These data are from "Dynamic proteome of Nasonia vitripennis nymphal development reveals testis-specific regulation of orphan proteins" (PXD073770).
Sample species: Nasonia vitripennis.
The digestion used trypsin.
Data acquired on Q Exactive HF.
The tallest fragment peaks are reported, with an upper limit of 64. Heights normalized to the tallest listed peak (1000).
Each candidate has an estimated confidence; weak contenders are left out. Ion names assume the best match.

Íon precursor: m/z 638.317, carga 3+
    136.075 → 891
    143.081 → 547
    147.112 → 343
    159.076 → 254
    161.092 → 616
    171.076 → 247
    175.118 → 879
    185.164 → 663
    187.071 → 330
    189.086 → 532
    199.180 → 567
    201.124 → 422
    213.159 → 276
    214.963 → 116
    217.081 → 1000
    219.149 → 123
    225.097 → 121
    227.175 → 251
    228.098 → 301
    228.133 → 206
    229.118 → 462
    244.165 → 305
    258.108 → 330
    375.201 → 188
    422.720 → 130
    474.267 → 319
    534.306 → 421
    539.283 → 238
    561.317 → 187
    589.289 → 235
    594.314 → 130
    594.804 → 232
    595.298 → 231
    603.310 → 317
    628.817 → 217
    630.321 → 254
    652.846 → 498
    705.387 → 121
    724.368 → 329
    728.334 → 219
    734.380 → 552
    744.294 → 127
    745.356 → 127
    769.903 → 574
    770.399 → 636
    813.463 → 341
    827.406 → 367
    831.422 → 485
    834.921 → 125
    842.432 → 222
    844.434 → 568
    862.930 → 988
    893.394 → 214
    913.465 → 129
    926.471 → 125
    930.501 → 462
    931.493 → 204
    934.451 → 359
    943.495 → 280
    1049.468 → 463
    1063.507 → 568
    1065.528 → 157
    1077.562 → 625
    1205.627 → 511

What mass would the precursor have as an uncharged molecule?
A neutral mass of 1911.929 Da follows from (m/z − 1.00728) × 3.

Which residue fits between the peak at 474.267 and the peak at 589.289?
Observed 115.022, residue mass 115.027, matched to aspartate (D).

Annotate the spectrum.
ion	m/z
y15²⁺	862.930
Y immonium	136.075
y1	175.118
y13²⁺ iso1	770.399
y9	1077.562
a2	161.092
y13²⁺	769.903
y12²⁺	734.380
b2	189.086
y10	1205.627
y11²⁺	652.846
y7	831.422
y8	930.501
internal GEA	258.108
internal GE	187.071
y4	474.267
y10²⁺	603.310
b3-H2O	228.098
internal TG	159.076
b2-H2O	171.076
y9²⁺	539.283
y5	589.289
y10-NH3²⁺	594.804
internal VQ	228.133
y3	375.201
y10-H2O²⁺	594.314
y16²⁺	913.465

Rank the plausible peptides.
STGEAYVQFVNKDVAER [almost certain, 99%]